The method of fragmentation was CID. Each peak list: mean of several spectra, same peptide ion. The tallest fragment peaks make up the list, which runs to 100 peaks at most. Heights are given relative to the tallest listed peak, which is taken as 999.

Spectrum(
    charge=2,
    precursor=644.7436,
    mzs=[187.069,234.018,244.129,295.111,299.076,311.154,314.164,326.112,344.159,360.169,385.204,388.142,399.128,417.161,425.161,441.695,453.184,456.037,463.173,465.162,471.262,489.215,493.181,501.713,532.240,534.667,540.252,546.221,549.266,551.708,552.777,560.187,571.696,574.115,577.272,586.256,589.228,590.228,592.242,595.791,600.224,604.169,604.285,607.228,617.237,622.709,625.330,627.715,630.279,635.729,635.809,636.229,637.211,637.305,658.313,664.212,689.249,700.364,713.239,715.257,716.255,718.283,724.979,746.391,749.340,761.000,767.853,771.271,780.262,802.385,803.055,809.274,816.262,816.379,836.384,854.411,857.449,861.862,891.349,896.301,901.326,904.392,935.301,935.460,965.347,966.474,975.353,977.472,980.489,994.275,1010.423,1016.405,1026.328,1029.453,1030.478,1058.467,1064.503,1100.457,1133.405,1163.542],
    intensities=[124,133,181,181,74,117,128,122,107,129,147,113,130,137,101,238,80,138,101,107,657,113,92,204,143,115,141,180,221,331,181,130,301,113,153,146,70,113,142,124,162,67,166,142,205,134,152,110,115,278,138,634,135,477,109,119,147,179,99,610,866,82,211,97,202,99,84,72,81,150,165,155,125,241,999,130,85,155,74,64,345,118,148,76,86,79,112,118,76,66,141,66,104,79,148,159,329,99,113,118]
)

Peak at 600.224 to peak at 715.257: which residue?
The gap comes to 115.033. The residue that fits is aspartate (D), residue mass 115.027.

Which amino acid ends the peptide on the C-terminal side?
Histidine, H.

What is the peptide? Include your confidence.
GESNWDHFC(cam)H
Est. probability: 0.99

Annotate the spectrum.
187.069 b2; 388.142 b4; 463.173 y3; 551.708 y8(2+); 600.224 y4; 607.228 y9-H2O(2+); 635.729 precursor-H2O(2+); 636.229 precursor-NH3(2+); 689.249 b6; 715.257 y5; 809.274 b7-NH3; 901.326 y6; 1133.405 b9